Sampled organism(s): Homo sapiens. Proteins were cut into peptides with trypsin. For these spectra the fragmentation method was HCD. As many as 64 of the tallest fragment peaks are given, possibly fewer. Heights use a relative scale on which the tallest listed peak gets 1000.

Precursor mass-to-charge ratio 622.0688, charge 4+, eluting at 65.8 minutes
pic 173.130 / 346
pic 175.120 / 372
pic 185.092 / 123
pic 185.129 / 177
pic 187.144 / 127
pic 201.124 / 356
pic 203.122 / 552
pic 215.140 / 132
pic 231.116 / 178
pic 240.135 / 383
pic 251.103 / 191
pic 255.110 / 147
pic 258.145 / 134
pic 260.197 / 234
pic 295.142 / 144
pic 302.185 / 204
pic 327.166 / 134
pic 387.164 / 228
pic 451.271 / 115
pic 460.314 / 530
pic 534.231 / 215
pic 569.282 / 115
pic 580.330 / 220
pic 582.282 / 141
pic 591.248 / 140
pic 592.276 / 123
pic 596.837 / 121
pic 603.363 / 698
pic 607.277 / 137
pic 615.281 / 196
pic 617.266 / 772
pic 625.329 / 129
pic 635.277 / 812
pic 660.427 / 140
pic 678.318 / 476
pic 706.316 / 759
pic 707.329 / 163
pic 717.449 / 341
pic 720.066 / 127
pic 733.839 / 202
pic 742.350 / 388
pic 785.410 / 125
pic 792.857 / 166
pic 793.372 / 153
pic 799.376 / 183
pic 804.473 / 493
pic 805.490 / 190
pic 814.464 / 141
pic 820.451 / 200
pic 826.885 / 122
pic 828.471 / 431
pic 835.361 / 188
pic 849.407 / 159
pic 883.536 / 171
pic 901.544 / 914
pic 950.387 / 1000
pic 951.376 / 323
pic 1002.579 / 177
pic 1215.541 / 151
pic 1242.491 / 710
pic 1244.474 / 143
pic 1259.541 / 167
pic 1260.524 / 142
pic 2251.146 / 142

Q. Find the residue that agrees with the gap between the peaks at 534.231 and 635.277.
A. Gap 101.046: threonine (T), residue mass 101.048.

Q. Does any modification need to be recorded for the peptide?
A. No, there is none to report.

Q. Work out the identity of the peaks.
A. 950.39 b8+, 901.54 y9+, 635.28 b5+, 617.27 b5-H2O+, 706.32 b6+, 1242.49 b10+, 460.31 y4+, 804.47 y8+, 678.32 a6+, 742.35 b12++, 240.14 EK-H2O internal, 201.12 SI internal, 173.13 SI-CO internal, 717.45 y7+, 260.20 y2+, 387.16 b3+, 534.23 b4+, 835.36 b7+, 1002.58 y10+, 883.54 y9-H2O+, 792.86 b13++, 255.11 b2-NH3+, 660.43 y6+, 258.15 EK internal, 215.14 LT internal, 187.14 y3++, 185.09 PS internal, 451.27 y9++

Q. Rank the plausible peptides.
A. DRDFTAEDYEKLTPSGSISLIK [99%]

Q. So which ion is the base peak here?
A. The peak at m/z 950.387 is the ion b8+, which here means the first 8 residues (DRDFTAED), charge 1+.

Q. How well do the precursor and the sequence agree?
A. The m/z calculates to 622.0669, so the error is +3.1 ppm.